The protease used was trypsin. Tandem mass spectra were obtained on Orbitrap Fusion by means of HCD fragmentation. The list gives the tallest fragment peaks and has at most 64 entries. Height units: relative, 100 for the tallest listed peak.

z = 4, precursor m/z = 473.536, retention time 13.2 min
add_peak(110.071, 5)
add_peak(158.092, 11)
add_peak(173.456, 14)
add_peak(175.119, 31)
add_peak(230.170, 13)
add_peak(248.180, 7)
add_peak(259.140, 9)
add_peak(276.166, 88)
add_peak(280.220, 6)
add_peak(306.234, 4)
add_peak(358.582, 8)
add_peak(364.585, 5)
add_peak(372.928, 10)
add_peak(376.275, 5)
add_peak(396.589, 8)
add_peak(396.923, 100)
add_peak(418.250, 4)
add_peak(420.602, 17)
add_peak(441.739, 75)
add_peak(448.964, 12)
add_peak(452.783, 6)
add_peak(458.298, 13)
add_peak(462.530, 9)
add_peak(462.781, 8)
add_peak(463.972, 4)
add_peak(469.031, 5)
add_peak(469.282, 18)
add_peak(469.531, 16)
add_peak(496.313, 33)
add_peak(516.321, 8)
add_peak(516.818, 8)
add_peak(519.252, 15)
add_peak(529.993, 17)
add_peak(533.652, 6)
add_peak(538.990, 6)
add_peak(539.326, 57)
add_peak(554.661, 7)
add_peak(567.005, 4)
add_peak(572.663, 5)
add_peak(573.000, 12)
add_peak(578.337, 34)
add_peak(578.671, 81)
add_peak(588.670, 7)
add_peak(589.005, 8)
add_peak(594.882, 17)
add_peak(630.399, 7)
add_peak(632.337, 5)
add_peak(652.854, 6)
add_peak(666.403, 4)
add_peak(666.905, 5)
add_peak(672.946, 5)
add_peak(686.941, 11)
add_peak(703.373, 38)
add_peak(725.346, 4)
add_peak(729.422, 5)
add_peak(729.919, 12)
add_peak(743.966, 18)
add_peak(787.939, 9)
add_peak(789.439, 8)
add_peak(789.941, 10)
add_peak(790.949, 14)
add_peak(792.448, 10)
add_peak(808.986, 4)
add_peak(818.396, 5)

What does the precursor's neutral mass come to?
Computed: 1890.115 Da. Method: (m/z − 1.00728) × 4.

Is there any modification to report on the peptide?
Yes. Modification entry: a TMT 6/10/11-plex tag on the N-terminus, a TMT 6/10/11-plex tag on K1 and a TMT 6/10/11-plex tag on K2.

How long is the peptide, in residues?
A total of 10 residues.

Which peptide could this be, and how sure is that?
[TMT6plex]-K[TMT6plex]K[TMT6plex]EDALNETR (prob. 0.99)

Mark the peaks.
y1-NH3+: 158.09
y1+: 175.12
whole tag: 230.17
y2-NH3+: 259.14
y2+: 276.17
b3+++: 358.58
b4+++: 396.92
b5+++: 420.60
b6+++: 458.30
parent-H2O++++: 469.03
parent-NH3++++: 469.28
parent-NH3++++ iso1: 469.53
b7+++: 496.31
y4+: 519.25
b8+++: 539.33
b4++: 594.88
b5++: 630.40
y5+: 632.34
y9++: 652.85
b6++: 686.94
y6+: 703.37
b7++: 743.97
y7+: 818.40

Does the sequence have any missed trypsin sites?
The number of missed sites is 2: after K1 and K2.